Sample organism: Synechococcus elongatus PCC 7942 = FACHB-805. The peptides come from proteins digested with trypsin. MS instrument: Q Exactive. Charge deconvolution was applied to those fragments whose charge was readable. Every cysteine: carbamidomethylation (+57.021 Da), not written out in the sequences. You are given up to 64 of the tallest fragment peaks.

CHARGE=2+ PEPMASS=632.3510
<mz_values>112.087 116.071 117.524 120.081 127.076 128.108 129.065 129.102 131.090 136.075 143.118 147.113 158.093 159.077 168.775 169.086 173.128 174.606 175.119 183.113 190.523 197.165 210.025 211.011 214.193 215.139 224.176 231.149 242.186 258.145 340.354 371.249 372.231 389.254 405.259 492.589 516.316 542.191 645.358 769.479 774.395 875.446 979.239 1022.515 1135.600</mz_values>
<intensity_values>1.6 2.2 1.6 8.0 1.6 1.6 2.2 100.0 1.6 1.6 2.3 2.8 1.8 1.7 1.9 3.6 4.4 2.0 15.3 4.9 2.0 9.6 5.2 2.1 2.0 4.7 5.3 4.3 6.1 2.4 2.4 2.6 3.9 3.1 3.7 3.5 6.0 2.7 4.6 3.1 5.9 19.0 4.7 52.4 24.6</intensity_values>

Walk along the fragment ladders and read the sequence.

The precursor m/z of 632.3510 at charge 2+ translates to a neutral mass of 1262.687 Da.

From a start of water plus a proton (19.018), the y ions read from the C-terminal end:
y1 175.119: +156.101 = R
y 516.316: +341.197 = an unassigned stretch
y 645.358: +129.042 = E
y 774.395: +129.037 = E
y 875.446: +101.051 = T
y 1022.515: +147.069 = F
y 1135.600: +113.085 = L/I
MH+ - last y ion: 128.09 = K

The b series is read from the N-terminus and starts from a proton (1.007):
b2 242.186: +241.179 = a gap, perhaps K + L/I
b3 389.254: +147.068 = F

The steps fix KLFTEE[341.197]R, where a mass stands for residues that they leave open. Leu and Ile weigh the same, so both are written L.

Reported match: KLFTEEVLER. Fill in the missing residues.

VLE accounts for the 341.197 gap (calc. 341.195).
Calculated mass 1262.687 Da; observed 1262.687 Da.

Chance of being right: 99%
Ion assignments: 112.087 imm. R-NH3, 120.081 imm. F, 158.093 y1-NH3, 175.119 y1, 214.193 a2, 224.176 b2-H2O, 242.186 b2, 372.231 b3-NH3, 389.254 b3, 516.316 y4, 645.358 y5, 774.395 y6, 875.446 y7, 1022.515 y8, 1135.600 y9